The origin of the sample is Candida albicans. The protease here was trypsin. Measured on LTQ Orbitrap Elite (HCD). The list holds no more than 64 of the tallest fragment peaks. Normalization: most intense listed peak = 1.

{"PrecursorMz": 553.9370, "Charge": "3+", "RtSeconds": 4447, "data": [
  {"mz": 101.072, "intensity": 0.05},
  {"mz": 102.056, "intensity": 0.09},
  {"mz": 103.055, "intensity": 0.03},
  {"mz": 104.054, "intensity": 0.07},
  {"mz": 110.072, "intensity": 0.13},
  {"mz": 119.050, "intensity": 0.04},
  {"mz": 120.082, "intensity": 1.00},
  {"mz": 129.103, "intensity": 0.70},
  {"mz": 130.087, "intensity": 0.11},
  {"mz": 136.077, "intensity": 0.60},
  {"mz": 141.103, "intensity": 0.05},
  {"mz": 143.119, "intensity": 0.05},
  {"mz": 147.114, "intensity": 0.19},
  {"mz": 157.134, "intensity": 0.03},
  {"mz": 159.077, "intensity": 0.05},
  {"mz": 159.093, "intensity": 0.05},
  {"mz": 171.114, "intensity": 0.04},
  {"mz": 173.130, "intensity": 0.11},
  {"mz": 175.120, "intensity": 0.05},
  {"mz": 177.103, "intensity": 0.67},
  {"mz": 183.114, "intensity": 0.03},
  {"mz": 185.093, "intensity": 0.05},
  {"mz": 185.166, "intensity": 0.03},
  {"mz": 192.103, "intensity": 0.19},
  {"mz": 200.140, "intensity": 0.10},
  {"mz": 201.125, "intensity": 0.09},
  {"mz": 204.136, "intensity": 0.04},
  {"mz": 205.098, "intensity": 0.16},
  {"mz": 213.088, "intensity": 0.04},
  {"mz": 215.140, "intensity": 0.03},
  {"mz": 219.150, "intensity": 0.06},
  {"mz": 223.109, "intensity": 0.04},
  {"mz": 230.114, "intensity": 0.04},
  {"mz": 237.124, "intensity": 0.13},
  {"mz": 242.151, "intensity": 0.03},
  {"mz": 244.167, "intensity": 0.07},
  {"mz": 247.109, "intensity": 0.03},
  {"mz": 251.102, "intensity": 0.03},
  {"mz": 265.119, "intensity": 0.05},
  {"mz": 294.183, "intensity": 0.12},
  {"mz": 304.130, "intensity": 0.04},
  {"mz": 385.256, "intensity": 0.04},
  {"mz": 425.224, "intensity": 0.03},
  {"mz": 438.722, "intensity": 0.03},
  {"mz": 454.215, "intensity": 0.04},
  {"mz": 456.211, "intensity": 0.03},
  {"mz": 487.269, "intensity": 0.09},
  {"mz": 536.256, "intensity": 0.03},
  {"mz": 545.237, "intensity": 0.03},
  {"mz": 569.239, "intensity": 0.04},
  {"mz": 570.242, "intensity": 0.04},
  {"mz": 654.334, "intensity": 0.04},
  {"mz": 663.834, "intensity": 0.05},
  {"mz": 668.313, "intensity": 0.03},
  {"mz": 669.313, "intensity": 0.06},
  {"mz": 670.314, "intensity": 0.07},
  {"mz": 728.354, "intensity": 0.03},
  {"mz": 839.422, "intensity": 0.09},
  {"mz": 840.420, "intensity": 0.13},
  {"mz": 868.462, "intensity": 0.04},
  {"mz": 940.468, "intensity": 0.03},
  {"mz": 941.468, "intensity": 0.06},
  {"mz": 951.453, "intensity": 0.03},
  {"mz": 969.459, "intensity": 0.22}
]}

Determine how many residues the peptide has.
Peptide length = 15 residues.

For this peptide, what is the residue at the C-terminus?
Lysine, i.e. K.

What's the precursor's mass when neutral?
1658.789 Da, which is the difference m/z − 1.00728 multiplied by 3.

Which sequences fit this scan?
1. GFETGAKPSMTQMFK (99%)

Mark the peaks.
[(101.07, "imm(Q)"), (102.06, "imm(E)"), (104.05, "imm(M)"), (120.08, "imm(F)"), (129.10, "y1-H2O"), (130.09, "y1-NH3"), (147.11, "y1"), (159.08, "internal TG"), (177.10, "a2"), (185.09, "internal PS"), (200.14, "internal AK"), (205.10, "b2"), (230.11, "internal TQ"), (294.18, "y2"), (425.22, "y3"), (536.26, "y4-NH3"), (545.24, "b6-H2O"), (654.33, "y5"), (663.83, "y12 2+"), (728.35, "y13 2+"), (951.45, "y8-H2O"), (969.46, "y8")]

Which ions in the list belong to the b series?
b2.

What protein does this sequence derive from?
Uncharacterized protein (CAALFM_C400230WA, A0A1D8PKZ4), residues 143 to 157.